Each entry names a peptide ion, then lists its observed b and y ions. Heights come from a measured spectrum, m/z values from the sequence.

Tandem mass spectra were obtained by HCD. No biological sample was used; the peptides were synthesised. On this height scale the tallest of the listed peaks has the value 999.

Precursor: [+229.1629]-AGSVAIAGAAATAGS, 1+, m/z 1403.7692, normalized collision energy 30
301.207 90 b1
358.229 60 b2
406.193 10 y5
445.261 180 b3
544.329 430 b4
605.289 10 y8
615.366 999 b5
676.326 20 y9
728.450 979 b6
799.488 679 b7
856.509 410 b8
927.546 569 b9
998.583 509 b10
1069.620 410 b11
1170.668 210 b12
1241.705 70 b13
1298.727 70 b14

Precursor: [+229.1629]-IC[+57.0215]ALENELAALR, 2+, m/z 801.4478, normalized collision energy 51
175.119 999 y1
288.203 130 y2
343.254 589 b1
359.240 100 y3
430.277 110 y4
503.285 859 b2
543.361 190 y5
574.322 959 b3
672.404 30 y6
687.406 539 b4
786.447 70 y7
816.449 490 b5
915.489 30 y8
930.492 280 b6
1059.534 120 b7
1099.611 20 y10
1172.618 10 b8
1259.641 20 y11

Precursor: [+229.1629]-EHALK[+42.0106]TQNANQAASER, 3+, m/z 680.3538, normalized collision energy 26
175.119 120 y1
340.700 80 b4++
391.194 180 y3
425.753 999 b5++
462.231 230 y4
476.277 360 b6++
496.272 130 b2
533.268 280 y5
540.306 420 b7++
544.758 150 y10++
567.309 290 b3
597.327 619 b8++
632.846 490 b9++
661.326 210 y6
689.867 130 b10++
753.897 270 b11++
775.369 390 y7
789.415 170 b12++
824.934 130 b13++
846.406 350 y8
850.498 290 b5
951.546 110 b6
960.449 450 y9
1088.508 180 y10
1189.556 240 y11

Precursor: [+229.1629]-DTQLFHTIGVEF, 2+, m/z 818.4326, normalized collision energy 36
166.086 30 y1
295.129 30 y2
345.197 80 b1
394.197 10 y3
446.245 40 b2
486.261 819 b6++
536.785 919 b7++
574.303 360 b3
593.327 70 b8++
621.838 649 b9++
671.372 70 b10++
687.387 699 b4
735.893 80 b11++
802.409 20 y7
834.456 999 b5
971.515 100 b6
1072.562 20 b7
1242.668 20 b9

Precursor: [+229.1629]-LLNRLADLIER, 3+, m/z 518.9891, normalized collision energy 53
175.119 999 y1
304.162 130 y2
343.254 909 b1
363.745 190 b4++
417.246 90 y3
420.287 40 b5++
455.805 60 b6++
456.338 430 b2
530.330 410 y4
570.381 220 b3
645.357 70 y5
716.394 100 y6
726.482 20 b4
829.478 60 y7
1025.630 40 b7

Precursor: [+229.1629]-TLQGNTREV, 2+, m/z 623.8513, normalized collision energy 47
118.086 100 y1
331.218 999 b1
403.230 190 y3
444.302 879 b2
500.790 110 b7++
504.278 140 y4
565.312 30 b8++
572.361 669 b3
618.321 60 y5
629.382 440 b4
675.342 220 y6
743.425 430 b5
803.401 140 y7
844.473 120 b6
916.485 150 y8

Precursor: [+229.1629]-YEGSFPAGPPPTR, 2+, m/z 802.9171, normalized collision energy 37
175.119 430 y1
276.167 20 y2
373.219 90 y3
393.234 410 b1
396.722 10 y8++
470.272 150 y4
522.276 410 b2
567.325 370 y5
579.298 190 b3
624.346 250 y6
666.330 619 b4
695.383 90 y7
792.436 689 y8
813.398 999 b5
910.451 100 b6
939.505 180 y9
981.488 280 b7
1026.537 110 y10
1038.509 799 b8
1083.558 579 y11
1135.562 30 b9
1212.601 420 y12

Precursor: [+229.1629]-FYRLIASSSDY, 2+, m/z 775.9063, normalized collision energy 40
182.081 839 y1
297.108 440 y2
377.239 899 b1
461.789 320 b5++
497.308 180 b6++
540.302 440 b2
540.824 180 b7++
584.340 200 b8++
627.856 160 b9++
685.369 999 b10++
696.403 260 b3
809.487 100 b4
1080.640 120 b7

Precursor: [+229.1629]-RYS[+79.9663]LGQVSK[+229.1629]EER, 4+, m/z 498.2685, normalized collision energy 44
175.119 999 y1
193.639 649 b1++
275.171 130 b2++
304.162 709 y2
358.670 30 b3++
386.271 210 b1
395.735 90 y4++
433.204 100 y3
439.251 270 y5++
443.723 40 b5++
488.785 230 y6++
507.752 30 b6++
549.335 60 b2
552.814 80 y7++
581.325 320 y8++
637.867 60 y9++

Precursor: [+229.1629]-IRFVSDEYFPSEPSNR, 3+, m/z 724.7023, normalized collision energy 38
175.119 250 y1
237.127 20 y4++
250.181 90 b2++
289.162 40 y2
323.716 20 b3++
343.254 40 b1
373.250 20 b4++
376.194 40 y3
393.691 180 y7++
416.766 40 b5++
467.225 10 y8++
473.247 929 y4
474.279 999 b6++
499.355 30 b2
538.801 569 b7++
602.289 90 y5
620.332 220 b8++
689.321 240 y6
693.866 60 b9++
742.393 10 b10++
786.374 599 y7
832.524 10 b5
933.442 60 y8
947.551 150 b6
1076.594 140 b7
1096.506 20 y9
1225.548 20 y10
1239.657 50 b8
1386.725 10 b9

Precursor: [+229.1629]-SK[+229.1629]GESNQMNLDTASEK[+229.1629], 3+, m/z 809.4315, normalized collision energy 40
317.202 80 b1
337.734 50 b2++
366.244 20 b3++
376.276 529 y1
430.766 240 b4++
474.282 150 b5++
505.318 230 y2
531.303 609 b6++
592.350 470 y3
595.333 999 b7++
660.853 280 b8++
663.387 310 y4
674.460 30 b2
717.874 440 b9++
731.482 40 b3
764.435 450 y5
774.416 60 b10++
831.930 140 b11++
860.524 80 b4
879.462 360 y6
947.556 50 b5
992.546 120 y7
1061.599 210 b6
1106.589 90 y8
1189.658 100 b7
1237.630 40 y9
1320.698 20 b8
1434.741 40 b9

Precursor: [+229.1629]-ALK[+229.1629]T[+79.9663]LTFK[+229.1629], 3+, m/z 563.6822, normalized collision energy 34
301.207 410 b1
376.276 719 y1
386.278 999 b3++
414.291 310 b2
476.785 230 b4++
523.344 759 y2
533.327 60 b5++
624.392 849 y3
638.378 120 y6++
657.385 90 b7++
694.920 100 y7++
737.476 979 y4

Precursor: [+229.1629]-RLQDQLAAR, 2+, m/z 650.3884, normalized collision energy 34
175.119 462 y1
246.156 37 y2
317.193 19 y3
371.724 111 b4++
386.271 166 b1
430.277 37 y4
435.753 37 b5++
492.295 74 b6++
499.355 19 b2
527.814 204 b7++
558.336 999 y5
563.333 148 b8++
627.414 37 b3
673.363 55 y6
742.441 851 b4
801.421 37 y7
870.500 19 b5
914.505 148 y8
983.584 19 b6
1054.621 37 b7
1125.658 130 b8

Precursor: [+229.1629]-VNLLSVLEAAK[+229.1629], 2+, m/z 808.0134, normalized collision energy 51
329.239 609 b1
376.276 200 y1
443.282 999 b2
447.313 110 y2
518.350 80 y3
556.366 360 b3
647.393 30 y4
669.450 180 b4
756.482 140 b5
760.477 20 y5
855.550 20 b6